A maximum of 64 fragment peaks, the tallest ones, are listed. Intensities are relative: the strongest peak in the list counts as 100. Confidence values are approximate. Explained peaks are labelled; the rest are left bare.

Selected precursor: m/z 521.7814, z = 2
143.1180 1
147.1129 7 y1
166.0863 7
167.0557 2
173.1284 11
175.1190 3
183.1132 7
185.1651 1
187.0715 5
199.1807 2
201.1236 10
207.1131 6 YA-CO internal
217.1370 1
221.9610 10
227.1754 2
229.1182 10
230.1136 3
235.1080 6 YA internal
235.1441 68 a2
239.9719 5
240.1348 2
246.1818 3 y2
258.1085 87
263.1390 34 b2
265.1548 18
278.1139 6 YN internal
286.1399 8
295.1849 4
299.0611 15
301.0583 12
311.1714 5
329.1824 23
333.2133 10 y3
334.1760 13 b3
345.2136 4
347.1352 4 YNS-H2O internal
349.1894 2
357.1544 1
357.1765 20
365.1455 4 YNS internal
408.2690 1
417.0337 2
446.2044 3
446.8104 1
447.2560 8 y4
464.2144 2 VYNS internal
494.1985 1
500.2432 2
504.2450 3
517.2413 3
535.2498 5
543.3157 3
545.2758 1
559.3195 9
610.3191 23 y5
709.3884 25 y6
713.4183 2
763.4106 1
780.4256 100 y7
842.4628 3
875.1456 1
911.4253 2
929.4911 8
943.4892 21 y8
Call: VYAVYNSVK - very high
Elemental formula: C49H75N11O14
Mass error: -1.2 ppm
Explained intensity: 50%
Bonds covered: 8 of 8
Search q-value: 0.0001
From protein: Fibronectin type III domain-containing protein 3B (Fndc3b, Q6NWW9)
Residues the ladder does not order: none

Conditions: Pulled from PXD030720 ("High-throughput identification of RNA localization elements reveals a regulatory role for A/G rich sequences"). The sample material stems from Mus musculus. Experimental condition: material: RNA pull-down eluate from differentiated neuronal cell lysate; extract: desthiobiotinylated RNA affinity purification. The proteins were cleaved with trypsin. Note that the instrument was Q Exactive HF. These are deconvoluted peaks, so an ion of higher charge, the precursor included, can appear at its 1+ m/z.